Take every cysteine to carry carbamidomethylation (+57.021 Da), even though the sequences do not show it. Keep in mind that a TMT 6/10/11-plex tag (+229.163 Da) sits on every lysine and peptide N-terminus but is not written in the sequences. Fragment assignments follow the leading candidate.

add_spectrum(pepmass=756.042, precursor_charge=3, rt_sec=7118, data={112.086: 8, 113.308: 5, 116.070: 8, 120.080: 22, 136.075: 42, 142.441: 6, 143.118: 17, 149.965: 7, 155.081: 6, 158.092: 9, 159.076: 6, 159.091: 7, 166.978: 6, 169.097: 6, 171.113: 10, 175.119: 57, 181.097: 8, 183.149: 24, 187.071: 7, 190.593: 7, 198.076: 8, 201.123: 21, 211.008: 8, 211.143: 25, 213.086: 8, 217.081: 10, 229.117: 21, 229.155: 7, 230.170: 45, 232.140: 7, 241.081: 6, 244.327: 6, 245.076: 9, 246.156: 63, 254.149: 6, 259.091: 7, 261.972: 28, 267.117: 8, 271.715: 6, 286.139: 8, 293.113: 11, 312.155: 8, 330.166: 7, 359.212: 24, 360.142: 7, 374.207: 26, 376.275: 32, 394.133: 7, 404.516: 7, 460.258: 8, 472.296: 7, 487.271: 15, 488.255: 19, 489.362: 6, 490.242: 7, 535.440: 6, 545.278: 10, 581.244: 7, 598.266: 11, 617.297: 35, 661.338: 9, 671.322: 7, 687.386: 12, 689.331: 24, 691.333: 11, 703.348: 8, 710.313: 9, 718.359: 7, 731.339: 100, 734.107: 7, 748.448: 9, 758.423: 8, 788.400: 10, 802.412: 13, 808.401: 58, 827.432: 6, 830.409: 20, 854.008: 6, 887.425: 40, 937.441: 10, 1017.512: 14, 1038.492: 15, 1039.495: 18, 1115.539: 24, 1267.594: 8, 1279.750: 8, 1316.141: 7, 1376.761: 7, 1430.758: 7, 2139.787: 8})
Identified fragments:
112.09 imm(R-17)
136.08 imm(Y)
158.09 y1-17
175.12 y1
230.17 cleaved tag
286.14 internal GID
312.16 internal DIT-18
330.17 internal DIT
359.21 b1
374.21 internal PLY
460.26 a2
488.26 b2
581.24 y4-17
598.27 y4
617.30 b3
703.35 a4
731.34 b4
802.41 a5
808.40 y6
830.41 b5
887.43 b6
937.44 y7
1038.49 y8
1039.50 y8 iso1
1115.54 b8
ID: EEENVGIDITEPLYMQ[Deamidated]R
Match confidence: very high, 98%
Molecular formula: C95[13C]4H157N22[15N]O35S | Matched intensity: 47% | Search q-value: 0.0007 | Source protein: DNA replication licensing factor MCM4 (MCM4, P33991) | Taxon: Homo sapiens | Neutral mass: 2265.104 Da | Order taken from the database: I7-D8, P12-L13, Y14-Q16

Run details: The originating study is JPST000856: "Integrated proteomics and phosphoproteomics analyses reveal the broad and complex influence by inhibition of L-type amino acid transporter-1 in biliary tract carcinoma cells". The analysed material came from Homo sapiens. Protein digestion was performed with trypsin. Instrument used: Q Exactive.